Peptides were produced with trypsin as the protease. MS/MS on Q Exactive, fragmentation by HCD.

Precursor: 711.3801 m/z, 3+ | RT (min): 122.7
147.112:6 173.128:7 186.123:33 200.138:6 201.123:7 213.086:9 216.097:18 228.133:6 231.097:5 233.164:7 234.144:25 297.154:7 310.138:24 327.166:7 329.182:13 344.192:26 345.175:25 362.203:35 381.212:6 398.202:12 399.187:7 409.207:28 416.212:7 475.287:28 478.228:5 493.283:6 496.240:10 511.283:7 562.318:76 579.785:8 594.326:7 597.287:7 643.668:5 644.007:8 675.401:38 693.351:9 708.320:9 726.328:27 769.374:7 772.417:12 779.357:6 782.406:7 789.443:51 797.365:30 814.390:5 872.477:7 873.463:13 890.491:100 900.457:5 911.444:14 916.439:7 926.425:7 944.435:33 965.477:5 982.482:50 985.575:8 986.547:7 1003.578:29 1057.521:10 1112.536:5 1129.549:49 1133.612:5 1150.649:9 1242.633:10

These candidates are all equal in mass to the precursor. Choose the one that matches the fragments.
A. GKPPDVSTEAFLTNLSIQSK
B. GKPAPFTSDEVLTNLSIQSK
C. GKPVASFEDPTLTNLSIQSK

A, i.e. GKPPDVSTEAFLTNLSIQSK.

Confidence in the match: 0.99
Annotated peaks: 890.491 y8 | 562.318 y5 | 789.443 y7 | 982.482 b10 | 1129.549 b11 | 675.401 y6 | 362.203 y3 | 186.123 b2 | 1003.578 y9 | 409.207 int PPDV | 475.287 y4 | 344.192 y3-H2O | 234.144 y2 | 345.175 y3-NH3 | 310.138 int PPD | 216.097 int TN | 911.444 b9 | 873.463 y8-NH3 | 329.182 int LTN | 772.417 y7-NH3 | 496.240 int PPDVS | 1242.633 b12 | 213.086 int PD | 1150.649 y10 | 594.326 b6 | 986.547 y9-NH3 | 173.128 int LS-CO | 416.212 int TNLS | 597.287 int PPDVST | 399.187 int PDVS | 872.477 y8-H2O | 782.406 b8 | 201.123 int LS | 200.138 int NL-CO | 228.133 int NL | 147.112 y1 | 493.283 y9-H2O²⁺ | 231.097 int TE | 1133.612 y10-NH3 | 478.228 b5-NH3